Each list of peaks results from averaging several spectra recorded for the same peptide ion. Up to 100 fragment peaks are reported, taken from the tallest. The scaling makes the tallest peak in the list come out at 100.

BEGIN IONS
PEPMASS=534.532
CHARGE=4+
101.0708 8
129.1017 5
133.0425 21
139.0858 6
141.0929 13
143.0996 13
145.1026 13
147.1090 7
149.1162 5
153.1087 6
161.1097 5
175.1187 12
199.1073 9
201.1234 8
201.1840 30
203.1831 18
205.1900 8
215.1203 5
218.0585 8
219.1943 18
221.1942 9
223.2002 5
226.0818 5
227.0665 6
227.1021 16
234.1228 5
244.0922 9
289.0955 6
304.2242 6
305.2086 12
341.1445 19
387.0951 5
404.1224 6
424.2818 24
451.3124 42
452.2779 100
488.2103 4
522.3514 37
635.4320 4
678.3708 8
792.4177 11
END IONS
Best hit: (+304.21)-FPENFTGC(+57.02)QDLAK(+304.21)
Reliability: near certain, 99%
Formula: C81[13C]14H147N23[15N]2O28S; Calculated mass: 2134.0978 Da; Intensity explained: 63%; Protein: Photosystem I reaction center subunit N, chloroplastic (PSAN, P49107); Location: 128-140; Order taken from the database: P2-E3, F5-D10
What each peak is: immonium Q at 101.07, immonium C(cam) at 133.04, int PE-CO at 199.11, int GC(+57.02) at 218.06, int EN-H2O at 226.08, int PE at 227.10, int EN at 244.09, int C(+57.02)Q at 289.10, intact tag at 305.21, int PEN at 341.14, int C(+57.02)QD at 404.12, a1 at 424.28, y1 at 451.31, b1 at 452.28, int PENF at 488.21, y2 at 522.35, y3 at 635.43, b3 at 678.37, b4 at 792.42

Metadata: Material from Arabidopsis thaliana was analysed. Precursors were fragmented using HCD.